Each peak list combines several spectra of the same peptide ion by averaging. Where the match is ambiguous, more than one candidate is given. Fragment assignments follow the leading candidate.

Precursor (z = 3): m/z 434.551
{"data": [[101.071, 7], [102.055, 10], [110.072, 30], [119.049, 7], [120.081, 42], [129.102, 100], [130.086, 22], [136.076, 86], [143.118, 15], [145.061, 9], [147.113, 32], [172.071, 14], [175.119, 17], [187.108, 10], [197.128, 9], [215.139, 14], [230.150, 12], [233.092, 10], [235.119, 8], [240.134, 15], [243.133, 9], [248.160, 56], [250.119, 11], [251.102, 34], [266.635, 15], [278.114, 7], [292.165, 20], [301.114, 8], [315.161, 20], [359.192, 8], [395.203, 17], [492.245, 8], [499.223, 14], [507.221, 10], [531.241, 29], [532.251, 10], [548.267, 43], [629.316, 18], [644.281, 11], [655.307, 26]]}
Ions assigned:
| m/z | ion |
|---|---|
| 129.102 | y1-H2O+ |
| 136.076 | imm. Y |
| 248.160 | y2+ |
| 548.267 | y5+ |
| 120.081 | imm. F |
| 147.113 | y1+ |
| 531.241 | y5-NH3+ |
| 655.307 | b5+ |
| 130.086 | y1-NH3+ |
| 292.165 | b2+ |
| 172.071 | internal NG |
| 230.150 | y2-H2O+ |
| 532.251 | y5-NH3+ isotope |
| 102.055 | imm. E |
| 301.114 | internal NGE |
| 359.192 | y3-H2O+ |
| 492.245 | internal KFTD |
Proposed peptide: YKFTDVNGETK [firm]
Molecular formula: C58H88N14O20

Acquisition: Organism of origin: Escherichia coli. Fragmentation used: HCD.